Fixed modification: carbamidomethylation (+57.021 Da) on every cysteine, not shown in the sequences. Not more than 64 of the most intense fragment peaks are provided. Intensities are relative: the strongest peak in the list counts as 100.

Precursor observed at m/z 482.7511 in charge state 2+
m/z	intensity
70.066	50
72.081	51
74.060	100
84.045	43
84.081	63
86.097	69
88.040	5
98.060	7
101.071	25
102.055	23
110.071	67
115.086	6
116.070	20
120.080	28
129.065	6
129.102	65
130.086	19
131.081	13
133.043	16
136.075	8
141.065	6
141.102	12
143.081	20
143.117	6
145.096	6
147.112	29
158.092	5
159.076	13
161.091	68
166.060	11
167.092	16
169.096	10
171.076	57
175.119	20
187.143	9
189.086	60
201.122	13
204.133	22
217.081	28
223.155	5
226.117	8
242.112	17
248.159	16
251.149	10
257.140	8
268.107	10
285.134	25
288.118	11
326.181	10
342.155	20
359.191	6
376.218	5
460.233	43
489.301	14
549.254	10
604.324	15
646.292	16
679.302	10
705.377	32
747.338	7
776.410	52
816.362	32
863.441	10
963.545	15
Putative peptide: TSATDLQTK
Estimated probability: 0.99
Formula: C39H69N11O17; Calculated mass: 963.4873 Da; Matched intensity: 52%; Bond coverage: 8 of 8; Source protein: 3'(2'),5'-bisphosphate nucleotidase 1 (Bpnt1, Q9Z0S1); Taxon: Mus musculus; Residues whose order the peaks leave open: none
Fragment annotation:
147.112  y1
248.159  y2
376.218  y3
489.301  y4
604.324  y5
705.377  y6
776.410  y7
863.441  y8
189.086  b2
129.102  y1-H2O
130.086  y1-NH3
359.191  y3-NH3
171.076  b2-H2O
242.112  b3-H2O
74.060  a1
161.091  a2
288.118  internal-ATD
84.045  imm Q-NH3
84.081  imm K-NH3
86.097  imm L/I
88.040  imm D
101.071  imm Q

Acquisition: Sample species: Mus musculus. The sample: strain: NOD; material: pancreatic islets. Cleavage enzyme: trypsin. Which instrument? timsTOF. Fragments with a clear isotope pattern were recalculated as singly charged ions.